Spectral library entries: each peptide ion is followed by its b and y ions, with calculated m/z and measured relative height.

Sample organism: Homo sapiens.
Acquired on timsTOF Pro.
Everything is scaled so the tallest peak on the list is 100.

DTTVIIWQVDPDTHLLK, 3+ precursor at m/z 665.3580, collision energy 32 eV
(1351.7004,34) y11+
(1165.6212,52) y10+
(1037.5626,56) y9+
(938.4942,47) y8+
(889.4960,63) y15++
(829.4454,33) b7+
(823.4672,21) y7+
(789.4379,59) y13++
(732.8959,100) y12++
(676.3539,42) y11++
(611.3875,29) y5+
(583.3142,30) y10++
(519.2849,55) y9++
(469.7507,49) y8++
(373.2809,46) y3+

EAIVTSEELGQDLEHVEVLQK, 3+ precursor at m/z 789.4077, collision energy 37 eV
(1507.8115,20) y13+
(1394.7274,18) y12+
(1337.7059,21) y11+
(1209.6473,17) y10+
(1094.6205,13) y9+
(1083.5681,26) y19++
(1027.0260,53) y18++
(981.5364,14) y8+
(977.4918,61) y17++
(972.4884,3) b9+
(926.9680,100) y16++
(883.4520,22) y15++
(859.4044,17) b8+
(852.4938,47) y7+
(818.9307,43) y14++
(754.4094,49) y13++
(730.3618,10) b7+
(715.4349,31) y6+
(697.8674,45) y12++
(669.3566,15) y11++
(616.3665,27) y5+
(605.3273,16) y10++
(601.3192,11) b6+
(547.8138,20) y9++
(514.2872,14) b5+
(487.3239,17) y4+
(413.2395,8) b4+
(388.2554,49) y3+
(314.1711,21) b3+
(275.1714,7) y2+
(244.1656,13) y4++
(201.0870,20) b2+

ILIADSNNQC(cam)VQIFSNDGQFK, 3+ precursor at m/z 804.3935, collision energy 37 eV
(1356.6576,99) b12+
(1228.5990,91) b11+
(1183.5742,48) y10+
(1055.5156,37) y9+
(969.5000,72) b9+
(943.4285,100) y16++
(942.4316,27) y8+
(795.3632,57) y7+
(727.3985,86) b7+
(613.3555,84) b6+
(594.2882,98) y5+
(528.2615,83) y9++

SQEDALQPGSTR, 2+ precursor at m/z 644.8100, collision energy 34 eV
(944.4796,37) y9+
(758.4155,65) y7+
(645.3315,100) y6+
(644.2886,69) b6+
(345.1405,52) b3+

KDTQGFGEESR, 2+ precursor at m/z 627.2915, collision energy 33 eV
(1125.4807,56) y10+
(1010.4537,41) y9+
(909.4061,33) y8+
(781.3475,100) y7+
(724.3260,57) y6+

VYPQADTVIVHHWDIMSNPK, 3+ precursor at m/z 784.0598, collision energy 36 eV
(1127.5303,57) y9+
(1044.5201,53) y18++
(996.9855,100) b17++
(990.4713,52) y8+
(931.9645,59) y16++
(896.4460,72) y15++
(874.4305,86) b8+
(788.4086,65) y13++
(689.3651,72) y6+
(632.7982,62) y10++
(576.2810,40) y5+
(564.2687,81) y9++
(445.2405,62) y4+
(358.2085,71) y3+

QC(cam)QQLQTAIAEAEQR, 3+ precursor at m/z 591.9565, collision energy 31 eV
(1142.5623,36) b10+
(988.5058,71) y9+
(887.4581,45) y8+
(887.4040,36) b7+
(816.4210,34) y7+
(743.3864,46) y13++
(703.3369,68) y6+
(632.2998,100) y5+
(503.2572,62) y4+
(432.2201,52) y3+
(252.1323,32) y4++

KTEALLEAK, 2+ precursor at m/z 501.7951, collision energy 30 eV
(874.4880,58) y8+
(785.4404,30) b7+
(773.4404,48) y7+
(656.3978,31) b6+
(644.3978,81) y6+
(573.3607,33) y5+
(543.3137,30) b5+
(430.2296,45) b4+
(347.1925,33) y3+
(230.1499,100) b2+

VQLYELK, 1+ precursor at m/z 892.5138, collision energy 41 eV
(746.4083,80) b6+
(665.3868,97) y5+
(633.3243,100) b5+
(552.3028,40) y4+
(504.2816,66) b4+
(341.2183,78) b3+
(228.1343,62) b2+

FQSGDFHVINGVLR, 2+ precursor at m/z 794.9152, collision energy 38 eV
(1054.6156,67) y9+
(918.4105,100) b8+
(907.5472,96) y8+
(770.4883,50) y7+
(671.4199,76) y6+
(288.2030,97) y2+

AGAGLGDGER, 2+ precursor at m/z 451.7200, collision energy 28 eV
(831.3955,16) y9+
(774.3741,23) y8+
(703.3369,100) y7+
(646.3155,26) y6+
(533.2314,27) y5+
(476.2100,21) y4+
(370.2085,2) b5+
(361.1830,17) y3+
(304.1616,19) y2+

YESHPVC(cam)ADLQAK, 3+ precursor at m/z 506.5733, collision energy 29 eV
(1138.5674,20) y10+
(1059.4200,63) b9+
(1001.5084,53) y9+
(904.4557,46) y8+
(873.3560,30) b7+
(805.3873,64) y7+
(713.3253,33) b6+
(677.8246,100) y12++
(645.3566,36) y6+
(614.2569,34) b5+
(574.3195,57) y5+
(569.7873,51) y10++
(517.2042,46) b4+
(501.2579,38) y9++
(459.2926,57) y4+
(357.1663,5) b6++
(346.2085,13) y3+
(293.1132,34) b2+
(218.1499,26) y2+

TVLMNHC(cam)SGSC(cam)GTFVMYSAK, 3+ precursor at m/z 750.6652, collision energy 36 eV
(1552.6342,17) b14+
(1405.5657,17) b13+
(1394.6079,24) y13+
(1304.5181,19) b12+
(1250.5544,21) y11+
(1247.4966,26) b11+
(1163.5223,35) y10+
(1087.4659,31) b10+
(1025.4362,100) y18++
(1016.9229,19) b18++
(1003.4918,41) y9+
(1000.4339,32) b9+
(973.4068,12) b17++
(968.8941,47) y17++
(946.4703,23) y8+
(943.4124,21) b8+
(903.3738,46) y16++
(856.3804,6) b7+
(846.3524,24) y15++
(845.4226,60) y7+
(826.3549,25) b15++
(776.8207,33) b14++
(703.2865,32) b13++
(698.3542,64) y6+
(696.3497,22) b6+
(654.2916,29) y12++
(652.7626,39) b12++
(624.2520,23) b11++
(599.2858,70) y5+
(473.7388,40) y8++
(468.2453,71) y4+
(445.2479,34) b4+
(314.2074,51) b3+
(305.1819,11) y3+
(218.1499,26) y2+